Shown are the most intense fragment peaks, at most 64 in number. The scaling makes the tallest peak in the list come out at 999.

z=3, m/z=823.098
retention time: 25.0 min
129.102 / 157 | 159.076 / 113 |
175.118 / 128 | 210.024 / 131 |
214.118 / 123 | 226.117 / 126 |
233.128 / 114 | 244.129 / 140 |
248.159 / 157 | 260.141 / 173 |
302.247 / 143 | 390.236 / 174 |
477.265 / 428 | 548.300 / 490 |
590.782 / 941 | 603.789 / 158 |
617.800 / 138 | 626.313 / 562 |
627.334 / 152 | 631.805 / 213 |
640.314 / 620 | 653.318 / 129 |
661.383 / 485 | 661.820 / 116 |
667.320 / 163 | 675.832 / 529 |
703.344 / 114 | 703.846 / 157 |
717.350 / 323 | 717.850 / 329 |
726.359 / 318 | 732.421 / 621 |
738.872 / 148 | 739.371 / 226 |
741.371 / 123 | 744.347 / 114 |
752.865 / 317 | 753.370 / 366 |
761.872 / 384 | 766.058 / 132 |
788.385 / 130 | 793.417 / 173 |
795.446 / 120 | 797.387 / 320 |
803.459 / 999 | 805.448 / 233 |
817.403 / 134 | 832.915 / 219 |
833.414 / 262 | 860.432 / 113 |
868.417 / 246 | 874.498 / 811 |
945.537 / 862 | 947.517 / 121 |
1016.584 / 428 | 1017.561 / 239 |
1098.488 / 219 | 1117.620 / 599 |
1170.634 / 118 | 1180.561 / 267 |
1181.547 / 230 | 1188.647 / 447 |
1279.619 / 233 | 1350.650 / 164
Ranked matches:
1. KVEH(cam)EISEGNVATAAAAALASAATK	30%
2. KVEHE(cam)ISEGNVATAAAAALASAATK	20%
3. KVE(cam)HEISEGNVATAAAAALASAATK	20%
Too few site-determining ions to place the modification firmly.
Neutral mass: 2466.272 Da
Ions assigned (first sequence): {"y1-H2O": 129.102, "internal AS": 159.076, "internal NV": 214.118, "internal ATA-H2O": 226.117, "internal ATA": 244.129, "y2": 248.159, "y4": 390.236, "y5": 477.265, "y6": 548.300, "b10++": 590.782, "b11-NH3++": 631.805, "b11++": 640.314, "y7": 661.383, "b12-NH3++": 667.320, "b12++": 675.832, "b13-H2O++": 717.350, "b13-NH3++": 717.850, "b13++": 726.359, "y8": 732.421, "b14-H2O++": 752.865, "b14-NH3++": 753.370, "b14++": 761.872, "b15-H2O++": 788.385, "b6": 793.417, "b15++": 797.387, "y9": 803.459, "b16++": 832.915, "b16++ 13C": 833.414, "b17++": 868.417, "y10": 874.498, "y11": 945.537, "y12": 1016.584, "y13": 1117.620, "y14-H2O": 1170.634, "b10": 1180.561, "y14": 1188.647, "b11": 1279.619, "b12": 1350.650}

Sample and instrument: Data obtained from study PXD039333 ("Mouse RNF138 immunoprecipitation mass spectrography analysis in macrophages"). The analysed material came from Mus musculus. The study asks how the E3 ubiquitin ligase RNF138 negatively regulates the inflammatory innate response in macrophages, looking for its interaction partners such as SMARCC1. RNF138 co-immunoprecipitates from mouse RAW264.7 macrophage cells were analysed in three replicates by mass spectrometry. Recorded for this sample: strain: RAW264.7; material: macrophage cells; extract: co-immunoprecipitate, in-gel tryptic digest. The digesting enzyme was trypsin. The instrument in this experiment was Q Exactive HF; ions were fragmented by HCD.